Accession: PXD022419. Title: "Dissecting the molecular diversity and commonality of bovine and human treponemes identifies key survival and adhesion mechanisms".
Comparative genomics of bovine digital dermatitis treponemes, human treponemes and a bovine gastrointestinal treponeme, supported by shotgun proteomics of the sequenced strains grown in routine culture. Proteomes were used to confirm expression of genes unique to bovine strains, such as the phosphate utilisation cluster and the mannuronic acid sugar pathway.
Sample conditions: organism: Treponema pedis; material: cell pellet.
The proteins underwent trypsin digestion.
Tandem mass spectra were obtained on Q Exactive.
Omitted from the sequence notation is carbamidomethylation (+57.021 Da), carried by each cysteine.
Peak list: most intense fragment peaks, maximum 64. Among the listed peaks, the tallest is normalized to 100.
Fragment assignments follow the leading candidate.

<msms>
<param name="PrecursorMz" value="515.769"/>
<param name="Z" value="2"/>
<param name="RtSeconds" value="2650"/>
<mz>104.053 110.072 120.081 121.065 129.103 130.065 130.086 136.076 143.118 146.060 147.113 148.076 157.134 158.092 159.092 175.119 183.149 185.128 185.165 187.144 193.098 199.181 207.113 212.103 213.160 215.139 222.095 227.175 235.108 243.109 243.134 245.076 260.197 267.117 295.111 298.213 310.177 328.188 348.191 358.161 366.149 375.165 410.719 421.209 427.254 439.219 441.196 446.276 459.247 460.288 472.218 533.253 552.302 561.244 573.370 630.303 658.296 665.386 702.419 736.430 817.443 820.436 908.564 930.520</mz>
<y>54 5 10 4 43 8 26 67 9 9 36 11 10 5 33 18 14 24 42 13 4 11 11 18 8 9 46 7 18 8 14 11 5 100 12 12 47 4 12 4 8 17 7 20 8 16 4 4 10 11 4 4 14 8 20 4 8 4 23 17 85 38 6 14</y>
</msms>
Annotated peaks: 104.053: immonium M, 129.103: y1-H2O, 130.086: y1-NH3, 136.076: immonium Y, 147.113: y1, 267.117: a2, 295.111: b2, 298.213: internal ALI, 310.177: y2, 348.191: internal YAL, 366.149: b3, 421.209: y3-H2O, 427.254: internal ALIE, 439.219: y3, 552.302: y4, 665.386: y5, 736.430: y6
What it could be:
- MYALIEYK: near certain, 99%
Mods: none | Formula: C49H75N9O13S | Matched intensity: 43% | Cleavages seen: 6 of 7 | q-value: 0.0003 | From protein: Large ribosomal subunit protein bL21 (rplU, S6A2S2) | Precursor neutral mass: 1029.523 Da